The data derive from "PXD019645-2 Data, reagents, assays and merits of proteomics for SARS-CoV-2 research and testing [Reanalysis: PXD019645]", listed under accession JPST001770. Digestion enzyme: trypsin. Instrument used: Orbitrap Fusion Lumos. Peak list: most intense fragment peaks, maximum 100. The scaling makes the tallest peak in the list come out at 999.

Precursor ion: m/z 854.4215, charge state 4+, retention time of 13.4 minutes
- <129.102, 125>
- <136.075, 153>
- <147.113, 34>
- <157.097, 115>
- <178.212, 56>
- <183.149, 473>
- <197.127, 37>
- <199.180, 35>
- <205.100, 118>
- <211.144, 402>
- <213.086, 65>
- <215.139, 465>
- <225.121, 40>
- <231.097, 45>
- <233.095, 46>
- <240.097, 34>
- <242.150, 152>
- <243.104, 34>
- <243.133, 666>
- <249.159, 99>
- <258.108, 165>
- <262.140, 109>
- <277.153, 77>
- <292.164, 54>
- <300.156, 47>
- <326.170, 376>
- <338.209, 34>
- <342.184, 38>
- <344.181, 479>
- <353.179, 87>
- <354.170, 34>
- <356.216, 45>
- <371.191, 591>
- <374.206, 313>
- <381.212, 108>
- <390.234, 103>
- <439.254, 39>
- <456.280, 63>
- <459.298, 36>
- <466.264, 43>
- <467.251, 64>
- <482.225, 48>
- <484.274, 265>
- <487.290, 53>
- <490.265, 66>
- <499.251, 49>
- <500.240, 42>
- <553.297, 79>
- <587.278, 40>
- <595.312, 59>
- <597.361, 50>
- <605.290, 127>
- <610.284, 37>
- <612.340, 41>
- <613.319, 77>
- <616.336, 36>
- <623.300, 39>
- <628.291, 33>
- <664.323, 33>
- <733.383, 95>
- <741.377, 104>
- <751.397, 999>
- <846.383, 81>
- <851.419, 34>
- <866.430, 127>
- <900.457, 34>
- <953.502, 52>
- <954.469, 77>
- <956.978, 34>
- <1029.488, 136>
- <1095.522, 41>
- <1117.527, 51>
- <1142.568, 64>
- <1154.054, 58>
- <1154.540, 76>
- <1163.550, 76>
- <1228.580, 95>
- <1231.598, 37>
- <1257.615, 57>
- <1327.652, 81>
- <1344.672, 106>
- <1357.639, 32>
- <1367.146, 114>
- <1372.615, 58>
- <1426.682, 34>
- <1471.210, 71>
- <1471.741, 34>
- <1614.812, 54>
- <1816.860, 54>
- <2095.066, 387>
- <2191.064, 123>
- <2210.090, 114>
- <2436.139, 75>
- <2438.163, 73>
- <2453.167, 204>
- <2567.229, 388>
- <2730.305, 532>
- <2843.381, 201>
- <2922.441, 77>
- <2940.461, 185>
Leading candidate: LETMPLYLEDDIRPDIKDDIYDPTYKDK 99%
Error: -0.6 ppm | Backbone bonds with an ion: 18 of 27 | Measured neutral mass: 3413.657 Da | Order not shown by the fragments: L1-E2, L8-D10, I12-K17, P23-T24
Assigned peaks: 129.102: y1-H2O; 136.075: immonium Y; 147.113: y1; 183.149: internal PL-CO; 205.100: internal TM-CO; 211.144: internal PL; 213.086: internal PD; 215.139: a2; 225.121: b2-H2O; 231.097: internal ET; 233.095: internal TM; 243.133: b2; 262.140: y2; 277.153: y4++; 292.164: internal YK; 326.170: b3-H2O; 342.184: internal MPL; 344.181: b3; 374.206: internal PLY; 390.234: y3; 487.290: internal PLYL; 490.265: internal PTYK; 553.297: y4; 605.290: internal PTYKD; 616.336: internal PLYLE; 733.383: y6-H2O; 751.397: y6; 866.430: y7; 1029.488: y8; 1142.568: y9; 1154.054: y19-H2O++; 1154.540: y19-NH3++; 1257.615: y10; 1372.615: y11; 2095.066: y17; 2210.090: y18; 2436.139: y20-H2O; 2567.229: y21; 2730.305: y22; 2843.381: y23; 2922.441: y24-H2O; 2940.461: y24